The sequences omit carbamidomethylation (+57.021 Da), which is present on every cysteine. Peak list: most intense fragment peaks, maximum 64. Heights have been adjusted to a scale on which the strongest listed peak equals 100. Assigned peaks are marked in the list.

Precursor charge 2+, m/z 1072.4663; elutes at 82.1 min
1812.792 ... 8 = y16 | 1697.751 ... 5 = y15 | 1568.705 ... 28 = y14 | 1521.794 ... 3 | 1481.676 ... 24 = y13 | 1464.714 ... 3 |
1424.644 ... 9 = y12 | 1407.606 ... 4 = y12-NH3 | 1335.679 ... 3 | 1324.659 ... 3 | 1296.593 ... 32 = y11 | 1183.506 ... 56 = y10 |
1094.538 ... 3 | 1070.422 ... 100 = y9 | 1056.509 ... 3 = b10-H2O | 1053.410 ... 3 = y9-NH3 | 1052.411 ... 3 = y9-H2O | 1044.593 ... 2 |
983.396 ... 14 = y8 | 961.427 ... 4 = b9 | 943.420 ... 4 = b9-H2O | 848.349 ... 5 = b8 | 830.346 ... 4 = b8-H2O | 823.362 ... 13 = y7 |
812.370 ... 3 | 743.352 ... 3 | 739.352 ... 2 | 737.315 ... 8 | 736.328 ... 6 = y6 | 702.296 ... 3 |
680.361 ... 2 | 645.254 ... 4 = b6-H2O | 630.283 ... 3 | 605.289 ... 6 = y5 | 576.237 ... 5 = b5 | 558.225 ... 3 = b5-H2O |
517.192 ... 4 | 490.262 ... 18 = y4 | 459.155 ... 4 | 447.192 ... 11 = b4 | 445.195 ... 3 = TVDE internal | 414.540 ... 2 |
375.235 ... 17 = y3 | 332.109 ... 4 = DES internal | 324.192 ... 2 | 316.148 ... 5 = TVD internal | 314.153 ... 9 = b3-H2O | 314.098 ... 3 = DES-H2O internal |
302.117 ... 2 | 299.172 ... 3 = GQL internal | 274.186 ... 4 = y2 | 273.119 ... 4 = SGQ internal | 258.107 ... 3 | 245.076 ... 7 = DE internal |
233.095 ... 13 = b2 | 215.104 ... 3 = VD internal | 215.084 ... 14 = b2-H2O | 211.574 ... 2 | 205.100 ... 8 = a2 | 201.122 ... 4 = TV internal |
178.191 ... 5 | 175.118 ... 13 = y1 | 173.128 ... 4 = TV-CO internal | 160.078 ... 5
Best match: MTVDESGQLISCSMDDTVR
ID confidence: 99%
Formula: C84H142N24O35S3; Monoisotopic mass: 2142.9232 Da; Mass error: -2.4 ppm; Backbone bonds with an ion: 17 of 18; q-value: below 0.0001; Protein: WD repeat-containing protein 1 (WDR1, O75083); Observed mass: 2142.918 Da

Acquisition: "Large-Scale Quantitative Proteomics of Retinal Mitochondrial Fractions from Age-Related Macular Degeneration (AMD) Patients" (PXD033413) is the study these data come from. The biological material was derived from Homo sapiens. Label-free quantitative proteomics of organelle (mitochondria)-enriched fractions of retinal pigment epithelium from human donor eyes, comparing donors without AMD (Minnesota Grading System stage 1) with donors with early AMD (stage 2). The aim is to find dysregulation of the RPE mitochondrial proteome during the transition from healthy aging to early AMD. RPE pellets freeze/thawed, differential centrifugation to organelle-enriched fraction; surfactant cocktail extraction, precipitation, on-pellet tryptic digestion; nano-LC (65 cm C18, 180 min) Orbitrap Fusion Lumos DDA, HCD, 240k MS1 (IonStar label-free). Cleaved with trypsin. Data acquired on Orbitrap Fusion Lumos.